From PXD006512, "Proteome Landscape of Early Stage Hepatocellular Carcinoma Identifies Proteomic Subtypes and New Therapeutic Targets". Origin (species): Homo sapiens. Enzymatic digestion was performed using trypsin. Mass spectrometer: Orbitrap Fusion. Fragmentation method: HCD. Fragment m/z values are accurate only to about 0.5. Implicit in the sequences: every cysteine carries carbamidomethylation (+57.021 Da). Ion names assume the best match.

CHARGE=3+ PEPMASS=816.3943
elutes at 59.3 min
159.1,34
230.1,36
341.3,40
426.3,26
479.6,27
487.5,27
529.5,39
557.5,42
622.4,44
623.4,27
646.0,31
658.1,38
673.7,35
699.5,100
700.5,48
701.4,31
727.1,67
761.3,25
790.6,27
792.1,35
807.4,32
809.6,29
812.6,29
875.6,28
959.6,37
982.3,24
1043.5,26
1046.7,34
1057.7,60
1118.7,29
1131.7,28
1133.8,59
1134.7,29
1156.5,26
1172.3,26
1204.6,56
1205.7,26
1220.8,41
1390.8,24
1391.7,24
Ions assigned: immonium W (159.1); b8++ (479.6); y4+ (487.5); b9++ (529.5); b10++ (622.4); b11++ (658.1); y6+ (699.5); y6+ iso1 (700.5); y14++ or b14-H2O++ (809.6); y7+ (812.6); y8+ (959.6); y9+ (1046.7); b9+ (1057.7); y10+ (1133.8); y10+ iso1 (1134.7); y11+ (1204.6); y11+ iso1 (1205.7); y12+ (1390.8); y12+ iso1 (1391.7)
Putative peptide: SNPHPHCQVWASSFLPDIAQR (99%)
Monoisotopic mass: 2446.1600 Da; Bond coverage: 9 of 20; Order not shown by the fragments: S1-Q8, P16-D17, I18-R21